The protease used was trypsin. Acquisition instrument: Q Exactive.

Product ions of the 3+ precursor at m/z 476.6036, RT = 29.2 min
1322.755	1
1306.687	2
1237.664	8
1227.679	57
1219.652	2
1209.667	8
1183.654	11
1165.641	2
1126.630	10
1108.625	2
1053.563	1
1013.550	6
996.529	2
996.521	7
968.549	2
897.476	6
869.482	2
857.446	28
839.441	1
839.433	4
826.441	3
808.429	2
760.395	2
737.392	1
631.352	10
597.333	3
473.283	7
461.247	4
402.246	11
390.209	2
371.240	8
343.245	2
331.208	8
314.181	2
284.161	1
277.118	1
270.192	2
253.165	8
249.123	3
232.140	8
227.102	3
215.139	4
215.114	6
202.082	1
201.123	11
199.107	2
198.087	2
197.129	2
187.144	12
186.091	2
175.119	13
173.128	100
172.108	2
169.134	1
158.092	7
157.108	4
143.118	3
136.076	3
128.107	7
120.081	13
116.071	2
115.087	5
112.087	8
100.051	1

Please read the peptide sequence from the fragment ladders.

The precursor m/z of 476.6036 at charge 3+ translates to a neutral mass of 1426.789 Da.

From the C-terminus, the y series, with water plus one proton (19.018) as its origin:
y1 175.119: +156.101 = R
y2 232.140: +57.021 = G
y3 331.208: +99.068 = V
y4 402.246: +71.038 = A
y5 473.283: +71.037 = A
y7 631.352: +158.069 = a gap, perhaps A + S, or G + T
y8 760.395: +129.043 = E
y9 857.446: +97.051 = P
y10 1013.550: +156.104 = R
y11 1126.630: +113.080 = L/I
y12 1227.679: +101.049 = T
Delta (MH+ - last y): 200.12 = a gap, perhaps L/I + S, or T + V

Putting the steps together: [200.12]TLRPE[158.069]AAVGR. This is not a full sequence. L = Leu or Ile.

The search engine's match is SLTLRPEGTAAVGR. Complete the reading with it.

- SL: calculated 200.116, observed 200.12
- GT: calculated 158.069, observed 158.069
Total: 1426.789 Da calculated, 1426.789 Da from the precursor.

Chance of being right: 99%
Fragment assignments: y1 175.119, y2 232.140, y3 331.208, y4 402.246, y5 473.283, y7 631.352, y8 760.395, y9 857.446, y10 1013.550, y11 1126.630, y12 1227.679, b2 201.123, y1-18 157.108, y1-17 158.092, y2-17 215.114, y3-17 314.181, y9-18 839.441, y10-17 996.521, y11-18 1108.625, y12-18 1209.667, y13-18 1322.755, b3-18 284.161, a2 173.128, LT-28 internal 187.144, LT-18 internal 197.129, PE-28 internal 199.107, LT internal 215.139, PE internal 227.102, LR internal 270.192, TLR internal 371.240, imm. R-17 112.087